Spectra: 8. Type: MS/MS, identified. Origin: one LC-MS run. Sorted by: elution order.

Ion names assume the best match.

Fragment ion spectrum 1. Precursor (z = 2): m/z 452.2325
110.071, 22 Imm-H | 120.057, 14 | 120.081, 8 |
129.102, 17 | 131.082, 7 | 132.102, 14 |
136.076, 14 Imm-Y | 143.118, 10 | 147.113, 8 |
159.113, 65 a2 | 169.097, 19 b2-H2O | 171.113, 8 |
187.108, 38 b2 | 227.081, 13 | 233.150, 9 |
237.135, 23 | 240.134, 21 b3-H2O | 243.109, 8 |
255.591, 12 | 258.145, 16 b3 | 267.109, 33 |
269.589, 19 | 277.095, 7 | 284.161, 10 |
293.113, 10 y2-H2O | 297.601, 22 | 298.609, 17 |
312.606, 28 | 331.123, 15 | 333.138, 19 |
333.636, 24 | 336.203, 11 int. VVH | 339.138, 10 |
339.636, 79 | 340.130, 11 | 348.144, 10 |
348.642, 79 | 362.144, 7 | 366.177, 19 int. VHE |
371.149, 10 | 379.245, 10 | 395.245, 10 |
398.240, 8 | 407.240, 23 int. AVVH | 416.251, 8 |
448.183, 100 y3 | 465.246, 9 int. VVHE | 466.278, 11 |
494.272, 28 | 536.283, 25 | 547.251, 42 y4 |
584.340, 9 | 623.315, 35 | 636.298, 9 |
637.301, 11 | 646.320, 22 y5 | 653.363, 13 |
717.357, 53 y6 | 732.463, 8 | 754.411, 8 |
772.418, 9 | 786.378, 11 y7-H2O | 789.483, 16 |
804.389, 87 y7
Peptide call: VSAVVHEY, probability 99%

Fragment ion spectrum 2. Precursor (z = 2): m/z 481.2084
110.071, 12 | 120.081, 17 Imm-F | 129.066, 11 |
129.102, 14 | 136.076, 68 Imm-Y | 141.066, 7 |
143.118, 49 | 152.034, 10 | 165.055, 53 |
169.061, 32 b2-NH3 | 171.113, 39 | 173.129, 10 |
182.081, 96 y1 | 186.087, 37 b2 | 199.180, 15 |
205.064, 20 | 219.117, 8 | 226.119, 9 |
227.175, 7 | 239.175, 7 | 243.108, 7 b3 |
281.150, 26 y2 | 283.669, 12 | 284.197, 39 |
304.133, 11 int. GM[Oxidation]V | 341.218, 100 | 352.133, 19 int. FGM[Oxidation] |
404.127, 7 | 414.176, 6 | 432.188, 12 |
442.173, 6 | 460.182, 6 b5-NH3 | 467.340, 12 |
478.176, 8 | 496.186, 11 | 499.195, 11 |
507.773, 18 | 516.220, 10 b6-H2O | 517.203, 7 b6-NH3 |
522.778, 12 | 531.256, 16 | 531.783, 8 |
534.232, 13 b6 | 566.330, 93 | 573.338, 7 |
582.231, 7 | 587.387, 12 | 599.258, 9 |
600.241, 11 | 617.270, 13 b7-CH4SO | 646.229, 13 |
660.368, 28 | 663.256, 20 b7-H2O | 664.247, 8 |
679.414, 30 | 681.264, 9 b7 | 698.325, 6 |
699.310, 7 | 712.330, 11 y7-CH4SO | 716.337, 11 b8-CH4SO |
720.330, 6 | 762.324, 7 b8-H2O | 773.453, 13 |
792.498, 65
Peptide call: GQGSFGM[Oxidation]VY, probability 98%

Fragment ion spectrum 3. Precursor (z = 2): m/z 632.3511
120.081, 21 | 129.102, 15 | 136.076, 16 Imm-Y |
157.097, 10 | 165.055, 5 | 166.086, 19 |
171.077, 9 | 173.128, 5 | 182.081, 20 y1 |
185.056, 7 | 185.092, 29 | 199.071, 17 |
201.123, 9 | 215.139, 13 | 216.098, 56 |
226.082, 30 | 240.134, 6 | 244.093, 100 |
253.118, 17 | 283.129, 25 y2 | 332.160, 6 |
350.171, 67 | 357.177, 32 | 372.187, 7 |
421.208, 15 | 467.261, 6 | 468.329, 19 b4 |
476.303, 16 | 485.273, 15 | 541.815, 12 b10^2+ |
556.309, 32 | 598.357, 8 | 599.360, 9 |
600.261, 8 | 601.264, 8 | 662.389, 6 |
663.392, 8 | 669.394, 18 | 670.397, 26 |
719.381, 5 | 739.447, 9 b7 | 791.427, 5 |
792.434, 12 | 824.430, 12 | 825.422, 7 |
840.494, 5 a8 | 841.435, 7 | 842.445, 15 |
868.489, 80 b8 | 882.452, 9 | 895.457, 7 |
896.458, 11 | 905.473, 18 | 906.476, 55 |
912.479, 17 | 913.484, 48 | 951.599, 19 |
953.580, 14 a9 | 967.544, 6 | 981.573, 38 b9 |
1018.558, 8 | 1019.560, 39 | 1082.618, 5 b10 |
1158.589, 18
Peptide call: RVIVPSSEITY, probability 99%
Probable second peptide in the scan: NEINEKIAPSF, charge 2, m/z 631.33; its peaks: 166.086 (y1); 244.093 (b2); 253.118 (y2); 350.171 (y3); 357.177 (b3); 421.208 (y4); 600.261 (b5); 662.389 (y6); 791.427 (y7); 905.473 (y8); 912.479 (b8); 1018.558 (y9)

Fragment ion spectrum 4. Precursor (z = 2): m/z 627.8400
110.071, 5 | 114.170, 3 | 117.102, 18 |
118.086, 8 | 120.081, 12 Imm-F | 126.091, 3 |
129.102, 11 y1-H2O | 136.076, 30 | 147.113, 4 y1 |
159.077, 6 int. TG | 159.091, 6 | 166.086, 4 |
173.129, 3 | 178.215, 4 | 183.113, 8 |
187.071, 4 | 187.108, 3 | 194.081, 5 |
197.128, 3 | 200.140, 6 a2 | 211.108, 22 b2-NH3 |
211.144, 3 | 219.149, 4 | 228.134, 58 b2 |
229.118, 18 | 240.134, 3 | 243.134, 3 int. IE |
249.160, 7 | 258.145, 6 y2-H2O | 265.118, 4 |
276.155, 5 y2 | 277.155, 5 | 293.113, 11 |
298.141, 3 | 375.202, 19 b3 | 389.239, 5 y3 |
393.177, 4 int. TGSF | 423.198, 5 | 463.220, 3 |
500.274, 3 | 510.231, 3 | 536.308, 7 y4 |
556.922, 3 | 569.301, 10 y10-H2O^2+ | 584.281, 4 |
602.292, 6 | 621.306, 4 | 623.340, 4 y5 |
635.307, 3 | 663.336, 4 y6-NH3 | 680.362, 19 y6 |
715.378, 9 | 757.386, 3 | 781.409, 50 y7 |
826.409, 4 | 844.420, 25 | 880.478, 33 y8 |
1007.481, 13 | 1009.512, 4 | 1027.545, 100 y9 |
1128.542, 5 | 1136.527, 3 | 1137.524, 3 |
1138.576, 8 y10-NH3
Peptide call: VQFVTGSFIEK, probability 99%

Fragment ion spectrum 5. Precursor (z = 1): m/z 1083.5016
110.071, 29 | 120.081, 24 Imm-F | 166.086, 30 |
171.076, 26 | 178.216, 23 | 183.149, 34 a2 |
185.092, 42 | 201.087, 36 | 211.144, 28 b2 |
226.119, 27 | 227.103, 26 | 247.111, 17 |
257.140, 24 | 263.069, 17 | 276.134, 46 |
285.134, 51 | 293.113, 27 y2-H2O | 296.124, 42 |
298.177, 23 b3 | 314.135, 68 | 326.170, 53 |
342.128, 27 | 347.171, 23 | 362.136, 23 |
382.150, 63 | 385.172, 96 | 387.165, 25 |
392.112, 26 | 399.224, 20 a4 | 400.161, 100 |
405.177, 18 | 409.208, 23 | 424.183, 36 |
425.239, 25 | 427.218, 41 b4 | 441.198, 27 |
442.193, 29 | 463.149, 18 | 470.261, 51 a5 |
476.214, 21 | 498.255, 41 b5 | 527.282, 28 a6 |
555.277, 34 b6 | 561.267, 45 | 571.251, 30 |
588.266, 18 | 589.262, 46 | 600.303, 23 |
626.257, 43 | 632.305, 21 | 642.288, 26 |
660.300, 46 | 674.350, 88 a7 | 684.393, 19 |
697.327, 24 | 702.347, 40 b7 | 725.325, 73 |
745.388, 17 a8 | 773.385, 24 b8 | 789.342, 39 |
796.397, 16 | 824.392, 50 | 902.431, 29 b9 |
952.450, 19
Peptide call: LPSEAGFAEY, probability 90%

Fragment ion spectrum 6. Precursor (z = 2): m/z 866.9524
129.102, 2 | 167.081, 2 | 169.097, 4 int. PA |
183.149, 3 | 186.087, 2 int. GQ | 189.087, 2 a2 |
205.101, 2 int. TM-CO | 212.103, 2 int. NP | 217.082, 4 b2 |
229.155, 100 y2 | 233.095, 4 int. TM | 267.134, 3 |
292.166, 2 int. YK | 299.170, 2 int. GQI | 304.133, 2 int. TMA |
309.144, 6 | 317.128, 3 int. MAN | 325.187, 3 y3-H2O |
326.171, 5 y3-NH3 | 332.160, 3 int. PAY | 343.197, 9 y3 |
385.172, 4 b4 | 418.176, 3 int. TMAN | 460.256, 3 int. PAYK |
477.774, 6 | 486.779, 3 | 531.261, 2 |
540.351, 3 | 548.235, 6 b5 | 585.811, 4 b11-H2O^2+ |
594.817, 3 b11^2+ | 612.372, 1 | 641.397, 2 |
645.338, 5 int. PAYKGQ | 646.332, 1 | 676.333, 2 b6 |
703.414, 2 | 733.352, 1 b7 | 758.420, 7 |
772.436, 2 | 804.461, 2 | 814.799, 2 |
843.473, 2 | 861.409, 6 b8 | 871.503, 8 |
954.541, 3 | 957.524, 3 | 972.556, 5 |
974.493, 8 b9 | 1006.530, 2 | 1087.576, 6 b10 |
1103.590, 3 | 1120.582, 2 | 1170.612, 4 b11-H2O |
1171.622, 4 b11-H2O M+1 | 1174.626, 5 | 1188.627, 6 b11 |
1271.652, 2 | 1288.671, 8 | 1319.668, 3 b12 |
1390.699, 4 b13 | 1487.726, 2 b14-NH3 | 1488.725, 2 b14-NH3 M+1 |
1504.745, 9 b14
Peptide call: TDPAYKGQILTMANPI, probability 99%

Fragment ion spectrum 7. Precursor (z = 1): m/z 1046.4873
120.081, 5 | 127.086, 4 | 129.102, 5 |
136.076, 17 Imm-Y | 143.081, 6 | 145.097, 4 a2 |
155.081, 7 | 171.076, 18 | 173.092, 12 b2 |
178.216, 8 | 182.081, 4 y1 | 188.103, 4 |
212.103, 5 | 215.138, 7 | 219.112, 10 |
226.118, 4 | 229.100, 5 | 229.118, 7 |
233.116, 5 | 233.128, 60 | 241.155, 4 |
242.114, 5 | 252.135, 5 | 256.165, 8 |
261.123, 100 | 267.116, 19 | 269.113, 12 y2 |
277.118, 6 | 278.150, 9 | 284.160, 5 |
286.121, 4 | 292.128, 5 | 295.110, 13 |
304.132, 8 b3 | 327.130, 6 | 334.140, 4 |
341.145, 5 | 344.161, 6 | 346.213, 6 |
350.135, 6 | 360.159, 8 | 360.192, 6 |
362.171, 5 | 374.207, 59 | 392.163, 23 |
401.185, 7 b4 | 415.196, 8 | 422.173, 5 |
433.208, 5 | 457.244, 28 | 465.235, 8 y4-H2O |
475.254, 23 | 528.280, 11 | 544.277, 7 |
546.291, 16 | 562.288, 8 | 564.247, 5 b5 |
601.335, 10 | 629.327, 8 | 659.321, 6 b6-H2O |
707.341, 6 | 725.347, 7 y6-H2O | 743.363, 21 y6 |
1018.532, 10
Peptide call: TAMPYLTSY, probability 99%

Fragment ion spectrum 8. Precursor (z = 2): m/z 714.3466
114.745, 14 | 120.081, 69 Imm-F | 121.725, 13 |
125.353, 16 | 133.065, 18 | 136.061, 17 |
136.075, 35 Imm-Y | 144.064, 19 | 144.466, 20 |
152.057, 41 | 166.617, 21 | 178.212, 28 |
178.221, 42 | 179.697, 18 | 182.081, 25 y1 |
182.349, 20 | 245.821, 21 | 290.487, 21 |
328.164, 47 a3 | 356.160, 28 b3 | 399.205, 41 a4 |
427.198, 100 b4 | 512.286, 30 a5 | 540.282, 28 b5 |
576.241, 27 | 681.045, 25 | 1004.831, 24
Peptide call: [Gln->pyro-Glu]-QPFAIGGSGSTFIY, probability 90%

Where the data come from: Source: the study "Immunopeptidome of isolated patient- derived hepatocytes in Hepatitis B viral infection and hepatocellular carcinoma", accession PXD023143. The sample comes from Homo sapiens. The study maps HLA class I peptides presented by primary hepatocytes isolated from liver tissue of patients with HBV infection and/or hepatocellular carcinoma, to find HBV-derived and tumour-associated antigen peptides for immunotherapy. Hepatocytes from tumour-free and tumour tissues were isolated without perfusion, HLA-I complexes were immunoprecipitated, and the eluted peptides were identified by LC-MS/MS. Sample conditions: extract: HLA-I bound peptides (immunoprecipitation). Enzyme field: none; sample not digested. Tandem mass spectra were obtained on Orbitrap Fusion Lumos by means of HCD fragmentation.